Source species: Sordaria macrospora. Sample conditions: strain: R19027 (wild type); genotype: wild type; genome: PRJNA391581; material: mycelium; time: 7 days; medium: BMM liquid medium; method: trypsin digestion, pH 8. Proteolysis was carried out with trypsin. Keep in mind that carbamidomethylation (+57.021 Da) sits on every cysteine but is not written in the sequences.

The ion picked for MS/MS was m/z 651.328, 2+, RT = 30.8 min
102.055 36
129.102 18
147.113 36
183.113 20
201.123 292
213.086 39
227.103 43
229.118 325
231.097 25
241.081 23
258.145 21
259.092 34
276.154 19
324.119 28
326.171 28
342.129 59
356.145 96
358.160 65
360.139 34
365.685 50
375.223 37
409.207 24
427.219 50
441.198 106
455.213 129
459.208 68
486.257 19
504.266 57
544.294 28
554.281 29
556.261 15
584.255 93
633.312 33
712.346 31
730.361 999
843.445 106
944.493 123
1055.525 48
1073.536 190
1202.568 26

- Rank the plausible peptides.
  1. VEETIPEEVEK | near certain

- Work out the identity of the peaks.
  730.361 → y6
229.118 → b2
201.123 → a2
1073.536 → y9
455.213 → internal PEEV
944.493 → y8
441.198 → b4-H2O
843.445 → y7
356.145 → internal PEE
584.255 → internal PEEVE
459.208 → b4
358.160 → b3
342.129 → internal EET-H2O
504.266 → y4
365.685 → y6²⁺
1055.525 → y9-H2O
227.103 → internal PE
213.086 → internal ET-H2O
375.223 → y3
102.055 → Imm-E
147.113 → y1
360.139 → internal EET
259.092 → internal EE
633.312 → y5
712.346 → y6-H2O
554.281 → b5-H2O
1202.568 → y10
231.097 → internal ET
241.081 → internal EE-H2O
258.145 → y2-H2O
276.154 → y2
486.257 → y4-H2O
129.102 → y1-H2O